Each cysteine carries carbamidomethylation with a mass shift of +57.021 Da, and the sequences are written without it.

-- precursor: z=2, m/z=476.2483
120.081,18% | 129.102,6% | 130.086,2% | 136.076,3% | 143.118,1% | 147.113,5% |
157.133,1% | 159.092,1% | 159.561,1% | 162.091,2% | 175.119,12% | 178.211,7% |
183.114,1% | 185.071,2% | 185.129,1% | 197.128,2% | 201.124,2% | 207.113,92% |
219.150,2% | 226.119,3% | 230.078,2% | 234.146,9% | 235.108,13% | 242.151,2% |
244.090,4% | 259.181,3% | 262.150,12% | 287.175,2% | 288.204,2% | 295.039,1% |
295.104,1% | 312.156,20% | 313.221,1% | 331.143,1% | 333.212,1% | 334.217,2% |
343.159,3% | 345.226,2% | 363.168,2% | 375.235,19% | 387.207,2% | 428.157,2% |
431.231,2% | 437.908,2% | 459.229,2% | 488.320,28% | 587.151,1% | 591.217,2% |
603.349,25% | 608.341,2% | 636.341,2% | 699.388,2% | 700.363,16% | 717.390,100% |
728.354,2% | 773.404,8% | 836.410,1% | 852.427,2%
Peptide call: SFNDLLSR (very high, 99%)
Mods: none; Elemental formula: C41H66N12O14; Theoretical neutral mass: 950.4821 Da; Cleavages seen: 6 of 7; Neutral mass: 950.482 Da; Stretches of unproven order: S1-F2
Peak labels: 175.119 y1 | 262.150 y2 | 375.235 y3 | 488.320 y4 | 603.349 y5 | 717.390 y6 | 235.108 b2 | 699.388 y6-H2O | 700.363 y6-NH3 | 331.143 b3-H2O | 207.113 a2 | 183.114 int(LS-H2O) | 201.124 int(LS) | 230.078 int(ND) | 343.159 int(NDL) | 120.081 F immonium

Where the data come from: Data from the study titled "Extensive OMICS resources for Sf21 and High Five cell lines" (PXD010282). The study's record names Spodoptera frugiperda and Trichoplusia ni. Experimental condition: strain: High Five; material: cells; extract: tryptic peptides, high pH reversed-phase prefractionated; method: MaxQuant Andromeda peak list, HCD FTMS. Proteins were digested with trypsin. Multiply charged fragments may be listed at their singly charged m/z, since the data were charge-deconvoluted.